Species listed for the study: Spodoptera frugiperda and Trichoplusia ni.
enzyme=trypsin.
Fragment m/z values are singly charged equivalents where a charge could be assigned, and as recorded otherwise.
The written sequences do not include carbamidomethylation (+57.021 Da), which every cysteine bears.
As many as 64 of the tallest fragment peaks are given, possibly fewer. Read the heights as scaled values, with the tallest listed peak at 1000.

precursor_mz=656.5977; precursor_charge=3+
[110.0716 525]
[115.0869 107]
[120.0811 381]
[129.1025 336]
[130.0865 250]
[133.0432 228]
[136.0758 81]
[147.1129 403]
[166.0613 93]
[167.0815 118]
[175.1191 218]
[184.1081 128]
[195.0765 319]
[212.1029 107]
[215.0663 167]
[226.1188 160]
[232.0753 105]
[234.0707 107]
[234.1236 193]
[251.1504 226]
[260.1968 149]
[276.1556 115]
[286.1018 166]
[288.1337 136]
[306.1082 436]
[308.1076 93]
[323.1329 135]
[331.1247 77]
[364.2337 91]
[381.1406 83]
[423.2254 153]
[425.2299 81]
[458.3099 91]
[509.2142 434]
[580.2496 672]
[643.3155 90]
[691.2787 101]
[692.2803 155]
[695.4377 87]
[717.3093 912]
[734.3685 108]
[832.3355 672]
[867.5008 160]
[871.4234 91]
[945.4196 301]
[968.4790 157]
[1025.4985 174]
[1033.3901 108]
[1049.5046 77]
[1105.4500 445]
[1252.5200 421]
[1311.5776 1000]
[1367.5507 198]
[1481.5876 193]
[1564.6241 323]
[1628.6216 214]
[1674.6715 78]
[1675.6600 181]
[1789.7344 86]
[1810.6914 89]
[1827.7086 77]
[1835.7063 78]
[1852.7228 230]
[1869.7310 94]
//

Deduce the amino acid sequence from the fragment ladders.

In neutral form, the 3+ precursor at m/z 656.5977 has a mass of 1966.771 Da.

y series, read from the C-terminus, beginning at water plus a proton (19.018):
y1 175.1191: +156.1013 = R
y 509.2142: +334.0951 = an unassigned stretch
y 580.2496: +71.0354 = A
y 717.3093: +137.0597 = H
y 832.3355: +115.0262 = D
y 945.4196: +113.0841 = L/I
y 1105.4500: +160.0304 = C(+57.02)
y 1252.5200: +147.0700 = F
y 1367.5507: +115.0307 = D
y 1481.5876: +114.0369 = N
y 1628.6216: +147.0340 = M(+15.99)
Step from the last y ion to MH+: 339.16 = an unassigned stretch

Sequence with mass gaps: [339.16]M[+15.9949]NDFCLDHA[334.0951]R. L stands for leucine or isoleucine, which have the same mass.

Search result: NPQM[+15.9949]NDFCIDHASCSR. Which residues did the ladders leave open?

Gap 339.16 -> NPQ (339.154)
Gap 334.0951 -> SC[+57.0215]S (334.095)
The whole peptide comes to 1966.772 Da, against 1966.771 measured.

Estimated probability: 99%
Labelled peaks: imm H = 110.0716 | imm F = 120.0811 | imm C(cam) = 133.0432 | y1 = 175.1191 | a2 = 184.1081 | b2-NH3 = 195.0765 | b2 = 212.1029 | internal PQ = 226.1188 | internal FC = 308.1076 | b3-NH3 = 323.1329 | y4 = 509.2142 | y5 = 580.2496 | y6 = 717.3093 | y7 = 832.3355 | y8 = 945.4196 | y9 = 1105.4500 | y10 = 1252.5200 | y11 = 1367.5507 | y12 = 1481.5876 | y13-CH4SO = 1564.6241 | y13 = 1628.6216 | y15-CH4SO = 1789.7344